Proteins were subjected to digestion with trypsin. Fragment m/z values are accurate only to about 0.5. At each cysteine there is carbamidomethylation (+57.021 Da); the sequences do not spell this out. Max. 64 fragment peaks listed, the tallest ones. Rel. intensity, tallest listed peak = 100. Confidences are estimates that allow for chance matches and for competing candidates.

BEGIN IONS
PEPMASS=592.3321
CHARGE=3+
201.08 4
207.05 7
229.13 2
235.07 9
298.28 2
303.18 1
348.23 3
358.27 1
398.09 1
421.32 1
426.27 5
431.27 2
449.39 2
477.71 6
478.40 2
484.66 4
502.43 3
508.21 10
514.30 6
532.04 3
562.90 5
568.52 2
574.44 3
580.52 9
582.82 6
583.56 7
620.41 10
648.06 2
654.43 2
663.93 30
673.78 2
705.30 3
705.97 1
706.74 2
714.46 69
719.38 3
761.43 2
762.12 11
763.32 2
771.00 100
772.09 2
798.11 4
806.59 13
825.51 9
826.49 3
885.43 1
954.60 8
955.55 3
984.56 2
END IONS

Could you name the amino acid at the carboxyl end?
Lysine, K.

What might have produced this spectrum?
YALTSDGVSPR[Label:13C(6)15N(4)]PIPGVK[Label:13C(6)15N(2)] - near certain

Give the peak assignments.
484.66 [y9++] | 562.90 [y11++] | 620.41 [y12++] | 663.93 [y13++] | 714.46 [y14++] | 771.00 [y15++] | 806.59 [y16++] | 235.07 [b2] | 348.23 [b3] | 449.39 [b4] | 761.43 [b15++] | 431.27 [b4-H2O] | 207.05 [a2]